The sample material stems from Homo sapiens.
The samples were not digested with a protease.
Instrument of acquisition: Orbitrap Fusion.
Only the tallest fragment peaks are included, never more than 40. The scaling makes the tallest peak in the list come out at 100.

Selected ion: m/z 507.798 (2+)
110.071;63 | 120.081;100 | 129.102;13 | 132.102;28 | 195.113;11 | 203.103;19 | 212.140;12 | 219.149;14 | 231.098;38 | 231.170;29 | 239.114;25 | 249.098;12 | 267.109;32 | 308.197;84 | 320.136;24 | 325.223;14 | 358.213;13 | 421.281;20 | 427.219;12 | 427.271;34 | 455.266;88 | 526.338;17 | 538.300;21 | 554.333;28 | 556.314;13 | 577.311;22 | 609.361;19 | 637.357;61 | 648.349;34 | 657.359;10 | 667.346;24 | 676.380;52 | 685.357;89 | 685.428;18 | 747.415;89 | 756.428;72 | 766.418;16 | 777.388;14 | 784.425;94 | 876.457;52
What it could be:
1. TEVPPLFVI - near certain
PTMs: none | Chemical formula: C50H79N9O13 | Monoisotopic mass: 1013.5797 Da | Bonds covered: 6 of 8 | Stretches of unproven order: T1-E2, P5-L6
Peaks accounted for: {"132.10": "y1", "231.17": "y2", "685.43": "y6", "231.10": "b2", "427.22": "b4", "637.36": "b6", "784.43": "b7", "766.42": "b7-18", "203.10": "a2", "609.36": "a6", "756.43": "a7", "308.20": "internal-PPL", "358.21": "internal-PLF", "455.27": "internal-PPLF", "554.33": "internal-PPLFV", "120.08": "imm. F"}